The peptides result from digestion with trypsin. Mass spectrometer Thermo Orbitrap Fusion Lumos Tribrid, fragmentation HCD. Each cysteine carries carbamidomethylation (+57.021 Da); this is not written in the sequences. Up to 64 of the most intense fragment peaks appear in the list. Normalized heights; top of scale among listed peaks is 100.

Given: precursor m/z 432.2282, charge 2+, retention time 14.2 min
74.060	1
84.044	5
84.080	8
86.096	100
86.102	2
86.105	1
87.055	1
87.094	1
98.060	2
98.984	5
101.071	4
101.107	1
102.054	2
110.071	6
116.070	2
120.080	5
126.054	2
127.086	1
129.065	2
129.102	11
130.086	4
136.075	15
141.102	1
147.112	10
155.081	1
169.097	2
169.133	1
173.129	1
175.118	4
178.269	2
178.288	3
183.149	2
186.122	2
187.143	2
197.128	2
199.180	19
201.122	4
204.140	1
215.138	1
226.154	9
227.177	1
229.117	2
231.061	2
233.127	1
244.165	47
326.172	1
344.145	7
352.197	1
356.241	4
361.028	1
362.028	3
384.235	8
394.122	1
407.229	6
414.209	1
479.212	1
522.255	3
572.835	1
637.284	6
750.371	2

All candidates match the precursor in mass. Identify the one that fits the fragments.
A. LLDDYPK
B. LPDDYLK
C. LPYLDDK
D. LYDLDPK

A - LLDDYPK. Matched b and y ions: 7 for A, 3 for B, 2 for C and 3 for D.

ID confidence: 99%
Ions assigned:
84.08 immonium K-NH3
86.10 immonium L/I
101.11 immonium K
129.10 y1-H2O
130.09 y1-NH3
136.08 immonium Y
147.11 y1
199.18 a2
201.12 LD-CO internal
226.15 y2-H2O
227.18 b2
229.12 LD internal
231.06 DD internal
244.17 y2
344.15 LDD internal
394.12 DDY internal
407.23 y3
522.26 y4
637.28 y5
750.37 y6